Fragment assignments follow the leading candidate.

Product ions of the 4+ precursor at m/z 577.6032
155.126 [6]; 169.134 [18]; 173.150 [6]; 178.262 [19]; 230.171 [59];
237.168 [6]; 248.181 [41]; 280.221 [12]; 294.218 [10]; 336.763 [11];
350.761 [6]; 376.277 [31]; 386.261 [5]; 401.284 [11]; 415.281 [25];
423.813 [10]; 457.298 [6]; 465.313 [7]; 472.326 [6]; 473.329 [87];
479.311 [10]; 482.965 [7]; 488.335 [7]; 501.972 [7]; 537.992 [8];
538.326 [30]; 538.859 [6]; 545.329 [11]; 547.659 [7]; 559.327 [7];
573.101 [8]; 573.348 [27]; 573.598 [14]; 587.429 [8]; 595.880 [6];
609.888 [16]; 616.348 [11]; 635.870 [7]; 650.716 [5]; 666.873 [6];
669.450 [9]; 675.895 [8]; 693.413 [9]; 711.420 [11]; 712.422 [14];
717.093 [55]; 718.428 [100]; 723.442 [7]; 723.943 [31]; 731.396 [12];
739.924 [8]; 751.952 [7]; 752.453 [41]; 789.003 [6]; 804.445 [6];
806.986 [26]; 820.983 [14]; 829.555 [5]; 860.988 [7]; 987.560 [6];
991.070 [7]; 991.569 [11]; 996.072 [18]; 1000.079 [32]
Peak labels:
230.171 → whole tag
294.218 → b1++
350.761 → b2++
376.277 → y1
415.281 → b3++
423.813 → y3++
479.311 → b4++
488.335 → y4++
538.859 → y5++
559.327 → b5++
573.101 → precursor-H2O++++
573.348 → precursor-NH3++++
573.598 → precursor-NH3++++ iso1
587.429 → b1
595.880 → y6++
616.348 → b6++
666.873 → b7++
675.895 → y7++
731.396 → b8++
739.924 → y8++
804.445 → y9++
829.555 → b3
860.988 → y10++
Candidate: [TMT6plex]-K[TMT6plex]LEQC[Carbamidomethyl]NTELK[TMT6plex]K[TMT6plex], 0.99
Modified residues: a TMT 6/10/11-plex tag on the N-terminus, a TMT 6/10/11-plex tag on K1, carbamidomethylation on C5, a TMT 6/10/11-plex tag on K10 and a TMT 6/10/11-plex tag on K11
Elemental formula: C90[13C]16H183N21[15N]4O28S
Monoisotopic mass: 2306.3803 Da
Explained intensity: 29%
Order not fixed by the main ion series: L9-K10

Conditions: The sample was prepared from Cricetulus griseus. Digestion of the proteins employed trypsin. Spectra were recorded on Orbitrap Fusion Lumos using HCD fragmentation.